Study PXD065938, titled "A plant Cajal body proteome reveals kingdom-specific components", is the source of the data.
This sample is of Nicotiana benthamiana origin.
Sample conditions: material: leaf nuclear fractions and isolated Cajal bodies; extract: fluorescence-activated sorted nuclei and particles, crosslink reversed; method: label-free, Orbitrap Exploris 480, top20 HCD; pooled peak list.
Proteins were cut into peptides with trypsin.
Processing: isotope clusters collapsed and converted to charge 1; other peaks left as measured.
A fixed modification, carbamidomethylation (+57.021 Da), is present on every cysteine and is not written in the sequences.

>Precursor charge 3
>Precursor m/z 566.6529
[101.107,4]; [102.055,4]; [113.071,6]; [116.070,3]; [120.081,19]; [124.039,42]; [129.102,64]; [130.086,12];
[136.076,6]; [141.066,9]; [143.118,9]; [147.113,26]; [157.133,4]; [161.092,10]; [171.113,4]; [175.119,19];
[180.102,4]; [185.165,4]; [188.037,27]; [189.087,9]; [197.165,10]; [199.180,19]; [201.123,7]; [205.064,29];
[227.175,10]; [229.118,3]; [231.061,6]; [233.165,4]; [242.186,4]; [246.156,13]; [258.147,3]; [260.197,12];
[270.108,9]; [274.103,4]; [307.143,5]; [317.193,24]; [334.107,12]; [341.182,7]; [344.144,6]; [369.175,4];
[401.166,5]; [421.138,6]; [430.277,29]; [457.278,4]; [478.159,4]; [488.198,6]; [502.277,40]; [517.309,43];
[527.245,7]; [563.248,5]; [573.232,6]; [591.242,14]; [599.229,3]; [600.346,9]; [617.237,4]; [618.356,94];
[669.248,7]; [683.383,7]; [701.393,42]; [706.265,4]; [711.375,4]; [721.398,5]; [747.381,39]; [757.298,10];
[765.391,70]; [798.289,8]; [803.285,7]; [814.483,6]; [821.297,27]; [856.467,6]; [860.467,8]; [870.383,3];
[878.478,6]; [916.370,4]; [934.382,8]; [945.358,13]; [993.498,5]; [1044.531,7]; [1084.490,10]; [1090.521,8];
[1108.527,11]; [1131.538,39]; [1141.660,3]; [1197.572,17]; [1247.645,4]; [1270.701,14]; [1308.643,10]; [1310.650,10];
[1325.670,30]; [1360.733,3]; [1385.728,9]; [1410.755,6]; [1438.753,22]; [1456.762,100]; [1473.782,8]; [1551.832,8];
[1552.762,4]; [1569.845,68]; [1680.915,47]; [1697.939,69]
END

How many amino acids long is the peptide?
Peptide length = 15 residues.

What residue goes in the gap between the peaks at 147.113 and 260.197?
The gap is 113.084, which matches leucine or isoleucine (L/I), residue mass 113.084.

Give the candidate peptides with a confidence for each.
#1 KIADELDRTPGEILK	99%

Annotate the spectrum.
y13: 1456.762
precursor: 1697.939
y14: 1569.845
y1-H2O: 129.102
b12: 1325.670
y1: 147.113
b13: 1438.753
y11: 1270.701
y1-NH3: 130.086
y2: 260.197
b12-NH3: 1308.643
y12: 1385.728
b14: 1551.832
a13: 1410.755
a1: 101.107
Imm-E: 102.055
y8++: 457.278
b2: 242.186
y10: 1141.660

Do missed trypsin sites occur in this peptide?
2 skipped, after K1 and R8.

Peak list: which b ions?
b2, b12, b13 and b14.

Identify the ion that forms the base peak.
What appears at m/z 1456.762 is y13, namely the last 13 residues (ADELDRTPGEILK), charge 1+.